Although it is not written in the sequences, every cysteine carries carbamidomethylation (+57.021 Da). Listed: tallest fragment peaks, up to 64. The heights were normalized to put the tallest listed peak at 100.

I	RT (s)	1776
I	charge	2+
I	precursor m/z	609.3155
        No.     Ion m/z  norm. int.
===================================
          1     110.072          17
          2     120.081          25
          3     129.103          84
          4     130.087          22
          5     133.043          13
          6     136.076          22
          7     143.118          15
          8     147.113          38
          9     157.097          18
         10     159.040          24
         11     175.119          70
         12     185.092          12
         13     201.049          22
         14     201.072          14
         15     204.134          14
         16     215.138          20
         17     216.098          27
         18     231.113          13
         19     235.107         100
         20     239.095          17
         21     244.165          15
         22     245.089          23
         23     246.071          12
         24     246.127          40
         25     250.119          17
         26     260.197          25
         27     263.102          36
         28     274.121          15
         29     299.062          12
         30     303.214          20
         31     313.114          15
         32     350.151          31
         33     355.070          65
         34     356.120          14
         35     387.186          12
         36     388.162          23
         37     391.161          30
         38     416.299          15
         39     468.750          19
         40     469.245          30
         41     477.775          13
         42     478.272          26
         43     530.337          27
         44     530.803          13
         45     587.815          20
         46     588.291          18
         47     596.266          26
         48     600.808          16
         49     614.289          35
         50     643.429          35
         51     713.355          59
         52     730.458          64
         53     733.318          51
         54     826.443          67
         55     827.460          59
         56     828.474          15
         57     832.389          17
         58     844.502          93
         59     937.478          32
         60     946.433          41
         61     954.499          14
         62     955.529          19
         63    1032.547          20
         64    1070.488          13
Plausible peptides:
- [Carbamyl]-DSQNSLNLKR (0.85)
PTMs: carbamylation on the N-terminus | Chemical formula: C48H84N18O19 | Matched intensity: 24% | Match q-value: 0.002 | Protein match: Apolipophorin (GEV33_014302, A0A8J6LD42) | Residues: 131-140 | Organism: Tenebrio molitor | Observed mass: 1216.616 Da | Order not shown by the fragments: none
Assigned peaks:
mz,ion
175.119,y1 +R
303.214,y2 +K
416.299,y3 +L
530.337,y4 +N
643.429,y5 +L
730.458,y6 +S
844.502,y7 +N
159.040,b1 +[Carbamyl]-D
246.071,b2 +S
955.529,y8-NH3
477.775,y8-H2O²⁺
478.272,y8-NH3²⁺
356.120,b3-H2O
600.808,precursor-NH3²⁺

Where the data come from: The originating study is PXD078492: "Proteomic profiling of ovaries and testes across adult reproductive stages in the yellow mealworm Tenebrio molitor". Sample species: Tenebrio molitor. Gonad proteins digested to peptides; EASY-nLC 1200 with C18 trap and 15 cm analytical column, 120-min gradient, Q Exactive HF, data-dependent acquisition. Conditions of this sample: material: ovary; time: 1 days post-eclosion. Digestion enzyme: trypsin. Note that the data were acquired on Q Exactive HF with HCD fragmentation.